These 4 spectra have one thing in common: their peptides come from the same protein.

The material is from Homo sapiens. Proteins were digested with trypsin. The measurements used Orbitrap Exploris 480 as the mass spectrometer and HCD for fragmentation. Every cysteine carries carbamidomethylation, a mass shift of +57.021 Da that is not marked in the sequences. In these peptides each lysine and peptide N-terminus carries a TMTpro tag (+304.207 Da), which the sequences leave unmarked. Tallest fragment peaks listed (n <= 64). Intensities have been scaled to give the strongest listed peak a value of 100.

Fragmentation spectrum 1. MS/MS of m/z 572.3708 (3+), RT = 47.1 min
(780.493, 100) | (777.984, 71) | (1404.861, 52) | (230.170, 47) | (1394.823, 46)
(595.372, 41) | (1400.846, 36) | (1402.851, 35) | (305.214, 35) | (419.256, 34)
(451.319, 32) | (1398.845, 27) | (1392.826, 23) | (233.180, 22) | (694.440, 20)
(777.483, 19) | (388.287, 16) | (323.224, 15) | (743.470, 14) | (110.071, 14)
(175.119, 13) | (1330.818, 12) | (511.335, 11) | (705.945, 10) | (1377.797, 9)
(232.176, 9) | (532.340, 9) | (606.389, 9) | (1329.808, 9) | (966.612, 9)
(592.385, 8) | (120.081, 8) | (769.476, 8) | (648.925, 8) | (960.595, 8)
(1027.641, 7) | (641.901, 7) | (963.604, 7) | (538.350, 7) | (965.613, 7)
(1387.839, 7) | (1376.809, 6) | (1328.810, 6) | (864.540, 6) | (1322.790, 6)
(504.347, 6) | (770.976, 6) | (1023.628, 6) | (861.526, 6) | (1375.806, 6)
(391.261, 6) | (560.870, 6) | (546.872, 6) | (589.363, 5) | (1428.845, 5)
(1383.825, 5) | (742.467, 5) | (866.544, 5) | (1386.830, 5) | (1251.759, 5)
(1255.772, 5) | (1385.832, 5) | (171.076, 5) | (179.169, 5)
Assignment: NLGKVGSK
Est. probability: 0.99
Peak identities: 305.214 (whole tag); 391.261 (a1); 419.256 (b1); 451.319 (y1); 504.347 (a2); 511.335 (b4^2+); 532.340 (b2); 538.350 (y2); 560.870 (b5^2+); 589.363 (b3); 592.385 (y6^2+); 595.372 (y3); 648.925 (y7^2+); 694.440 (y4)

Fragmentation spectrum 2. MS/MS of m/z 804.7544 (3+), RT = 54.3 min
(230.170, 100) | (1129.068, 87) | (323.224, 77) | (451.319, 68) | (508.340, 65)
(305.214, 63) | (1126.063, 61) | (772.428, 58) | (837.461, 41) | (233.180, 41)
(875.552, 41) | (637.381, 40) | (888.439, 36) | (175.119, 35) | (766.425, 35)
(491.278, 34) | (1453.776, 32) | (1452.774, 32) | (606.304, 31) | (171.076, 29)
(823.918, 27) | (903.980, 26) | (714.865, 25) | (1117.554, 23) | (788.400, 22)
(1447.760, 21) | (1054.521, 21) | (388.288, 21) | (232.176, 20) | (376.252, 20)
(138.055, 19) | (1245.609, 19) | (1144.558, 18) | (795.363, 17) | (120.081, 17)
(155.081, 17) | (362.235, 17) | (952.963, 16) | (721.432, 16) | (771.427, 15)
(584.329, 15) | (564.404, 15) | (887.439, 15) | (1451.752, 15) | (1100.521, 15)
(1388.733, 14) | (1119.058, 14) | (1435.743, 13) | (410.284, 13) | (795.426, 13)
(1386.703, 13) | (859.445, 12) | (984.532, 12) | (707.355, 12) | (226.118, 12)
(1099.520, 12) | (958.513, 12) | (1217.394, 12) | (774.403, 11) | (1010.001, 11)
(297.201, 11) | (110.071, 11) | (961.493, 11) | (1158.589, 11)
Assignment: ADDKETCFAEEGK
Est. probability: 0.99
Peak identities: 120.081 (immonium F); 305.214 (whole tag); 376.252 (b1); 451.319 (y1); 491.278 (b2); 508.340 (y2); 584.329 (b5^2+); 606.304 (b3); 637.381 (y3); 714.865 (b7^2+); 766.425 (y4); 788.400 (b8^2+); 823.918 (b9^2+); 837.461 (y5); 888.439 (b10^2+); 903.980 (y10^2+); 952.963 (b11^2+); 961.493 (y11^2+); 984.532 (y6); 1010.001 (y12-H2O^2+); 1144.558 (y7); 1245.609 (y8)

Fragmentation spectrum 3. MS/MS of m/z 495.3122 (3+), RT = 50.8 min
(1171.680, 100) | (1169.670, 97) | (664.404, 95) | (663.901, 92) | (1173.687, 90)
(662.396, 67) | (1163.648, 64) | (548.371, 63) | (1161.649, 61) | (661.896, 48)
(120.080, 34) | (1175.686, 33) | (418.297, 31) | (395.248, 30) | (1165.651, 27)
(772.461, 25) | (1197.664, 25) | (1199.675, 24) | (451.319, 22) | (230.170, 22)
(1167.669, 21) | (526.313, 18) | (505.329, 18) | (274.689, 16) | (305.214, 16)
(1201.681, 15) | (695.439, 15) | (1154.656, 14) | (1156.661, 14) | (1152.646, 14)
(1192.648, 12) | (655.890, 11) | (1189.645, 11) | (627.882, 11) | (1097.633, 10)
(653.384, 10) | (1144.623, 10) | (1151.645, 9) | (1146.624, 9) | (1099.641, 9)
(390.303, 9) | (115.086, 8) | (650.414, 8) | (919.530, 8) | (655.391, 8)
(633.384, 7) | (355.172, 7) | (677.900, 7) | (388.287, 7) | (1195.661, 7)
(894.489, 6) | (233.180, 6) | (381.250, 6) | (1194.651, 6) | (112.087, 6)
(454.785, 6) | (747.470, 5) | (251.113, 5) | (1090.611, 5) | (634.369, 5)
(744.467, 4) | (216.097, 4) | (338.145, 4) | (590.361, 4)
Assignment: LSQRFPK
Est. probability: 0.99
Peak identities: 112.087 (immonium R-NH3); 120.080 (immonium F); 274.689 (y2^2+); 305.214 (whole tag); 390.303 (a1); 395.248 (b4^2+); 418.297 (b1); 451.319 (y1); 505.329 (b2); 548.371 (y2); 633.384 (b3); 695.439 (y3); 772.461 (b4-NH3); 919.530 (b5-NH3)

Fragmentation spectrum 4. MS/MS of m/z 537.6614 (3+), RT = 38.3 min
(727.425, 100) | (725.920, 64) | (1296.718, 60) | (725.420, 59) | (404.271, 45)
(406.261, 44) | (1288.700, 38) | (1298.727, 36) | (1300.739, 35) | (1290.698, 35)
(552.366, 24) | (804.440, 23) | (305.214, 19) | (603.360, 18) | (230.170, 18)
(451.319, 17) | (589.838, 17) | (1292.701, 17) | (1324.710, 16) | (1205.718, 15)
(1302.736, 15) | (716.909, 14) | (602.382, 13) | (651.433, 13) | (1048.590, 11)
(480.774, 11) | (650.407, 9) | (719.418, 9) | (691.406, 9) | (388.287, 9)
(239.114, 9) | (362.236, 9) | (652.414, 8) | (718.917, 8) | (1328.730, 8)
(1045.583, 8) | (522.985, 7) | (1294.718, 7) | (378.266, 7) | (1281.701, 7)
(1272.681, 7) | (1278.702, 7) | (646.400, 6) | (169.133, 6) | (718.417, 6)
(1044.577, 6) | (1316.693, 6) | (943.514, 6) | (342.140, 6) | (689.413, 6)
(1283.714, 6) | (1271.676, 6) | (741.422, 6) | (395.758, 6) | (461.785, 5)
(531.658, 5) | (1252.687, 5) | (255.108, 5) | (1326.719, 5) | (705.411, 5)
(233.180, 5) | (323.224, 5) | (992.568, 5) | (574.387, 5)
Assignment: TPVSDRVTK
Est. probability: 0.99
Peak identities: 305.214 (whole tag); 378.266 (a1); 395.758 (y4-NH3^2+); 404.271 (y4^2+); 406.261 (b1); 451.319 (y1); 461.785 (y5^2+); 480.774 (b6^2+); 531.658 (prec-H2O^3+); 552.366 (y2); 574.387 (a3); 602.382 (b3); 603.360 (y8^2+); 651.433 (y3); 689.413 (b4); 804.440 (b5); 943.514 (b6-NH3); 992.568 (y6-NH3); 1205.718 (y8)

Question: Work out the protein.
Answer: Albumin (ALB, P02768).

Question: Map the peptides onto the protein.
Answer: LSQRFPK (243-249), NLGKVGSK (453-460), TPVSDRVTK (491-499), ADDKETCFAEEGK (585-597).

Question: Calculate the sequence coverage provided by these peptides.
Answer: The protein has 609 residues and they cover 37 of them (6%).